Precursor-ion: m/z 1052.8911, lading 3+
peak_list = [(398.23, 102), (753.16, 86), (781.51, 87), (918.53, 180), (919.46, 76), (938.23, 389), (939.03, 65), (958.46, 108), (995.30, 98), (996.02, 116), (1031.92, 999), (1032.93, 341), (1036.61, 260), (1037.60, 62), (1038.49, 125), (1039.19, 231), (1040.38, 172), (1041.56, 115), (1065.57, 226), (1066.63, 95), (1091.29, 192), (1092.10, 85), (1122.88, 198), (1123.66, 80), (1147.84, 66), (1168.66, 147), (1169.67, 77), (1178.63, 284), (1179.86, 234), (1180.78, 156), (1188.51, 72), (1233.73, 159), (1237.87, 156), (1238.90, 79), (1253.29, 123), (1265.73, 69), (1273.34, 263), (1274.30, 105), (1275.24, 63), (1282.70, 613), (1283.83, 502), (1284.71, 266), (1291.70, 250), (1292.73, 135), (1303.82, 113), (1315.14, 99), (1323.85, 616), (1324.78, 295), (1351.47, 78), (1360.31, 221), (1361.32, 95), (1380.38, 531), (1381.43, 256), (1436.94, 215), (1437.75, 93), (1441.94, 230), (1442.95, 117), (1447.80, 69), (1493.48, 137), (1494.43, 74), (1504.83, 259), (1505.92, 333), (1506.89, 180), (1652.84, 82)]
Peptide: FDGVLGMGFPAQAVGGVTPVFDHILSQGVLK
Probability correct: 0.50
Other contenders: anything else [0.50]
Fragment assignments:
  1652.84 y15
  1291.70 b13
  1504.83 b16 +VGG
  753.16 b16++
  398.23 y4-H2O
  1292.73 b13 isotope

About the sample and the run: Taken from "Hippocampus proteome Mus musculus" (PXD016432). Organism: Mus musculus. Protein cleavage by trypsin. The mass spectrometer used was Orbitrap Fusion ETD, with CID as the fragmentation method. Fragment m/z values are accurate only to about 0.5.